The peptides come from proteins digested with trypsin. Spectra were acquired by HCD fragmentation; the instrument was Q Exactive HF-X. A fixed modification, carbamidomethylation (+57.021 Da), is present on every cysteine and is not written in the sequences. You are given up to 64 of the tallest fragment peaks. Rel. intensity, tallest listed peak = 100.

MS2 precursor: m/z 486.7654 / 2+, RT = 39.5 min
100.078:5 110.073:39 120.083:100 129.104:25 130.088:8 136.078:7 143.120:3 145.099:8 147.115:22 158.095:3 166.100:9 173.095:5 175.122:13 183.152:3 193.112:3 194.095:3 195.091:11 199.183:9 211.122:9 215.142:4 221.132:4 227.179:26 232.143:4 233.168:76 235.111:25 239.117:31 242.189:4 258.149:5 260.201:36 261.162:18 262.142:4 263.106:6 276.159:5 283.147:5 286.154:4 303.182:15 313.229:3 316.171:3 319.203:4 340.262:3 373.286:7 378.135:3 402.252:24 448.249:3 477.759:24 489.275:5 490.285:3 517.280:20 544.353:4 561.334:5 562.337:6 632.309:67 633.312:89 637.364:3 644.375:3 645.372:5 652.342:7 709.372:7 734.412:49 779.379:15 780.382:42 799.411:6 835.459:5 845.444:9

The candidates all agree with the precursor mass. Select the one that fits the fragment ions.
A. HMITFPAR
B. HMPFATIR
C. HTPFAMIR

C fits best.

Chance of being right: 0.90
Fragment ions:
* 110.073 = imm(H)
* 120.083 = imm(F)
* 158.095 = y1-17
* 175.122 = y1
* 211.122 = a2
* 239.117 = b2
* 316.171 = internal PFA
* 477.759 = prec-18^2
* 490.285 = y4
* 637.364 = y5
* 734.412 = y6
* 835.459 = y7